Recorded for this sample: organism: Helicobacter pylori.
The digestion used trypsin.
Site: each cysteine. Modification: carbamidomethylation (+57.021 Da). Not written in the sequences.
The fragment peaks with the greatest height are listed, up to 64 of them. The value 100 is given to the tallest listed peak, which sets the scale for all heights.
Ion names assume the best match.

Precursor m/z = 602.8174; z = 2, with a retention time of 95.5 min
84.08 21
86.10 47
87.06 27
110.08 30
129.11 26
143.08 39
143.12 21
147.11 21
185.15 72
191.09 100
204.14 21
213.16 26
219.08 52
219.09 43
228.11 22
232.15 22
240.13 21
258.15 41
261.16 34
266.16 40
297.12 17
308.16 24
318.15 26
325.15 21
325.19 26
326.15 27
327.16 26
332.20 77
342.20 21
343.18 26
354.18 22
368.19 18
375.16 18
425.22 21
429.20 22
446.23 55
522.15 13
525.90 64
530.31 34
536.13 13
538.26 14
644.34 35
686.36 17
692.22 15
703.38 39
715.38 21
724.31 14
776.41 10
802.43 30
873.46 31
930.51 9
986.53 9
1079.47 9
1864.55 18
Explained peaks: 261.16 y3 +GGK; 332.20 y4 +A; 446.23 y5 +N; 703.38 y8 +TGV; 802.43 y9 +V; 219.08 b2 +SM; 873.46 b9; 686.36 y8-NH3; 191.09 a2
Candidates:
1. SMLAVTGVNAGGK 0.99
Molecular formula: C50H89N15O17S
Monoisotopic mass: 1203.6282 Da
Precursor error: -6.6 ppm
Explained intensity: 28%
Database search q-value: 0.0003
From protein: Endonuclease MutS2 (mutS2, O25338)
Position in protein: 327-339
Residues whose order the peaks leave open: S1-M2, L3-A4, T6-V8, G11-K13